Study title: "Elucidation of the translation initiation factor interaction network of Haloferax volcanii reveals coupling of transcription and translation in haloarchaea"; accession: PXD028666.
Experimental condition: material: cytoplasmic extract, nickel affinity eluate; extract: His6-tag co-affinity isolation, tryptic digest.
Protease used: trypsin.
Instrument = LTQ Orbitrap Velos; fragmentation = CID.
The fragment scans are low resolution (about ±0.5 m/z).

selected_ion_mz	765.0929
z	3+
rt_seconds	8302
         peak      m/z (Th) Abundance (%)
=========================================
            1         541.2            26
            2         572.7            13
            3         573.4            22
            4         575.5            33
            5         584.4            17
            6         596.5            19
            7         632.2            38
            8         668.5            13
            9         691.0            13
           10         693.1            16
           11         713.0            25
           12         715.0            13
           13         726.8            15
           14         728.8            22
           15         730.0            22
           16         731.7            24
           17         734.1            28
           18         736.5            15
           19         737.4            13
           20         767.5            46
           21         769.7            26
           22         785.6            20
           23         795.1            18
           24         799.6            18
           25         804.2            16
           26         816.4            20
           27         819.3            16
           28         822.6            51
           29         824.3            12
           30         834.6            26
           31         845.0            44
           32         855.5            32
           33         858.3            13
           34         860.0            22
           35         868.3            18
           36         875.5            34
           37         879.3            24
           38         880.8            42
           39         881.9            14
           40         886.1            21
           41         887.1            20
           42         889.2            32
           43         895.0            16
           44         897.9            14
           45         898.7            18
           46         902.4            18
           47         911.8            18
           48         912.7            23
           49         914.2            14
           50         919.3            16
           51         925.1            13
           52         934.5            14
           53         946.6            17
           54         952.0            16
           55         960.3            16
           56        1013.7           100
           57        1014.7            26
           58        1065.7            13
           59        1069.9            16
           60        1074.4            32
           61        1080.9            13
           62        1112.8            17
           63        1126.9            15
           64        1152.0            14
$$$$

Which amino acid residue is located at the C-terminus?
Lysine, i.e. K.

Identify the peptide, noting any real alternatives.
(+42.01)-SGRPLDVLEASLDEPVTVLLK
Certainty: 99%
Alternative assignments: nothing close

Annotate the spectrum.
575.5 (b11-H2O^2), 584.4 (b11^2), 632.2 (b12-H2O^2), 668.5 (b6), 767.5 (b7), 769.7 (y7), 898.7 (y8), 911.8 (b17^2), 1013.7 (y9), 1014.7 (y9+i), 1074.4 (b20^2), 1126.9 (y10)